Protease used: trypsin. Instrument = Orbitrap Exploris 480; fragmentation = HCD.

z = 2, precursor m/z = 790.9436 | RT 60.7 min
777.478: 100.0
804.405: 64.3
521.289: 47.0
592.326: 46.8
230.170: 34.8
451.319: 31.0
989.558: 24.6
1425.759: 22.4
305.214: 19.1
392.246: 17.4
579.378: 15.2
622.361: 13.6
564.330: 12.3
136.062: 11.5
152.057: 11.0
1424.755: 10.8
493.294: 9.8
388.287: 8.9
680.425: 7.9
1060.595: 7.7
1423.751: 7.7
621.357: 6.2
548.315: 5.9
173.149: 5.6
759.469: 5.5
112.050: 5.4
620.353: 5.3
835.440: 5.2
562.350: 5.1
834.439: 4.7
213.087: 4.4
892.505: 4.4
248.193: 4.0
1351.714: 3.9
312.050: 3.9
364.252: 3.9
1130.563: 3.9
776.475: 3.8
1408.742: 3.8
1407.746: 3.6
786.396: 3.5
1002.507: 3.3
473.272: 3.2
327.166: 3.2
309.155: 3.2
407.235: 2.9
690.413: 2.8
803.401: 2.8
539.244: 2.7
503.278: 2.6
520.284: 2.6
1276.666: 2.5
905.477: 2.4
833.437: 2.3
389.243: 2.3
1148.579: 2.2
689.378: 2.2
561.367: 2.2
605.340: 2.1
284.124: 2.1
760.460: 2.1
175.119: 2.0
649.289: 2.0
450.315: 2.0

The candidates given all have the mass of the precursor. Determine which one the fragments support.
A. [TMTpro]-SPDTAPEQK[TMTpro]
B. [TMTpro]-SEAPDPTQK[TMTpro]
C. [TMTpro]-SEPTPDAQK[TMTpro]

(B)
Matched b and y ions stand at 5 for A, 15 for B and 7 for C.

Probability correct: 0.99
Labelled peaks: 213.087: int(PD), 284.124: int(APD), 305.214: intact tag, 309.155: int(PTQ-H2O), 327.166: int(PTQ), 364.252: a1, 389.243: y4 2+, 392.246: b1, 451.319: y1, 493.294: a2, 503.278: b2-H2O, 521.289: b2, 539.244: int(PDPTQ), 561.367: y2-H2O, 562.350: y2-NH3, 564.330: a3, 579.378: y2, 592.326: b3, 680.425: y3, 689.378: b4, 759.469: y4-H2O, 777.478: y4, 786.396: b5-H2O, 804.405: b5, 892.505: y5, 989.558: y6, 1002.507: b7, 1060.595: y7, 1130.563: b8